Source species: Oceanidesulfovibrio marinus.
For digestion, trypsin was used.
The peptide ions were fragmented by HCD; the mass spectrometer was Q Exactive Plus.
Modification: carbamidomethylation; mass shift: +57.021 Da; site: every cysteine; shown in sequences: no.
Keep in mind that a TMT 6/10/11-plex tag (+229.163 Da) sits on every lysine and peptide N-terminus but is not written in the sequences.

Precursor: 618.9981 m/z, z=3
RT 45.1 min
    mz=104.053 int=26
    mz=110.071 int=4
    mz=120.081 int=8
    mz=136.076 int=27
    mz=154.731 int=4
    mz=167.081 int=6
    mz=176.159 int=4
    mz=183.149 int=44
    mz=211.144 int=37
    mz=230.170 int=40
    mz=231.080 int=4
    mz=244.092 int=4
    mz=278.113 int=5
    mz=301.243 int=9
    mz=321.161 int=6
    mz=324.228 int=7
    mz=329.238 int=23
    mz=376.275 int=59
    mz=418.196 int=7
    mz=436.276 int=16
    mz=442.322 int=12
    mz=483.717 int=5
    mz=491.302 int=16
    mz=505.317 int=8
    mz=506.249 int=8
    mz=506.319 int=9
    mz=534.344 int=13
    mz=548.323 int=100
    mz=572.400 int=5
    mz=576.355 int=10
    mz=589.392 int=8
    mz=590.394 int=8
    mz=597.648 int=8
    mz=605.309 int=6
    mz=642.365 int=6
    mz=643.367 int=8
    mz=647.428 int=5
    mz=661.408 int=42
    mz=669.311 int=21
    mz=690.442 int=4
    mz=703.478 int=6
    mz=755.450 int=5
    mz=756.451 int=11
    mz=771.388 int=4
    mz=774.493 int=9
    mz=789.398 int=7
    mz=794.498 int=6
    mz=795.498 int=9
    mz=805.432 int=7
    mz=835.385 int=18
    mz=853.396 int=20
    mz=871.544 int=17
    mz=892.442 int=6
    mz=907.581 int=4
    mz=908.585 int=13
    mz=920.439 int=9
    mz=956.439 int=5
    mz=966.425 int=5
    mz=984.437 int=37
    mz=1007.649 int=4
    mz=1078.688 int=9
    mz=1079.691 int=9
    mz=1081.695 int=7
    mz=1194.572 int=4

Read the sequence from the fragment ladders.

The precursor's neutral mass is 1853.972 Da, given m/z 618.9981 and charge 3+.

Start at 19.018 (water plus a proton) and follow the y series from the C-terminus:
y1 376.275: +357.257 = K(+229.16)
y2 491.302: +115.027 = D
y3 548.323: +57.021 = G
y4 661.408: +113.085 = L/I
y5 774.493: +113.085 = L/I
y6 871.544: +97.051 = P
Going from the last y ion to the whole peptide (MH+): 983.44 = an unresolved gap

The b ladder begins at 1.007 (a proton) and is read from the N-terminus:
b2 506.249: +505.242 = a gap that fits E + M(+15.99), after taking off the terminal +229.16 (order open)
b3 669.311: +163.062 = Y
b5 853.396: +184.085 = a gap that fits P + S (order open)
b6 984.437: +131.041 = M
b8 1194.572: +210.135 = a gap that fits L/I + P (order open)

Sequence with mass gaps: [gap 505.242]Y[gap 184.085]MPLLGDK. L is written for L/I.

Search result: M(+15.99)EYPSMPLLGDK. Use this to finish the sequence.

- (+229.16)-M(+15.99)E: calculated 505.241, observed 505.242
- PS: calculated 184.085, observed 184.085
Total: 1853.967 Da calculated, 1853.972 Da from the precursor.

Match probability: 0.99
What each peak is: 104.053 -> immonium M | 136.076 -> immonium Y | 183.149 -> internal PL-CO | 211.144 -> internal PL | 230.170 -> whole tag | 324.228 -> internal PLL | 376.275 -> y1 | 436.276 -> y6++ | 491.302 -> y2 | 506.249 -> b2 | 548.323 -> y3 | 605.309 -> b3-CH4SO | 661.408 -> y4 | 669.311 -> b3 | 774.493 -> y5 | 789.398 -> b5-CH4SO | 835.385 -> b5-H2O | 853.396 -> b5 | 871.544 -> y6 | 920.439 -> b6-CH4SO | 956.439 -> a6 | 966.425 -> b6-H2O | 984.437 -> b6 | 1194.572 -> b8
Probably mixed in: VIFIGTK [z=2] - 442.322 -> b2 | 534.344 -> y3 | 589.392 -> b3 | 647.428 -> y4 | 794.498 -> y5 | 907.581 -> y6